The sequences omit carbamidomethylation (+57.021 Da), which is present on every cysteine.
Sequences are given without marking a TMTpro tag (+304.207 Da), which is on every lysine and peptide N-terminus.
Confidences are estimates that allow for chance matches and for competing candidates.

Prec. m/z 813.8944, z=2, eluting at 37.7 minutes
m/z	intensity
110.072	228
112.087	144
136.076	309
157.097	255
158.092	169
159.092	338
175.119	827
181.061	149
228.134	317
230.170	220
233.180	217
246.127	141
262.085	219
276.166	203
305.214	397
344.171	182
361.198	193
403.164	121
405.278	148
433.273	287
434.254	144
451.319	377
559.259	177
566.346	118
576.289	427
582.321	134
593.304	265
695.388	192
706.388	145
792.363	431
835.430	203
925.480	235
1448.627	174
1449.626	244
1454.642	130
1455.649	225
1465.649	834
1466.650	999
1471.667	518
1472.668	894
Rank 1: QCIESENTWR
Assignment confidence: 99%
Not ruled out: none in contention
Calculated monoisotopic mass: 1625.7792 Da | Mass error: -3.1 ppm | Intensity explained: 37% | Protein match: E3 ubiquitin-protein ligase HECTD1 (HECTD1, Q9ULT8) | Protein's organism: Homo sapiens | Stretches of unproven order: S5-E6, N7-T8
Matched peaks:
110.072	228	?
112.087	144	immonium R-NH3
136.076	309	?
157.097	255	?
158.092	169	y1-NH3
159.092	338	immonium W
175.119	827	y1
181.061	149	?
228.134	317	?
230.170	220	?
233.180	217	?
246.127	141	?
262.085	219	?
276.166	203	?
305.214	397	cleaved tag
344.171	182	y2-NH3
361.198	193	y2
403.164	121	internal-CIE
405.278	148	a1
433.273	287	b1
434.254	144	?
451.319	377	?
559.259	177	y4-NH3
566.346	118	?
576.289	427	y4
582.321	134	?
593.304	265	b2
695.388	192	?
706.388	145	b3
792.363	431	y6
835.430	203	b4
925.480	235	?
1448.627	174	?
1449.626	244	?
1454.642	130	?
1455.649	225	?
1465.649	834	?
1466.650	999	?
1471.667	518	?
1472.668	894	?

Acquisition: This one is from Homo sapiens. Experimental condition: strain: HEK293; material: cells; fraction: 2. Proteolytic enzyme: trypsin. Acquisition details: instrument Q Exactive, fragmentation HCD.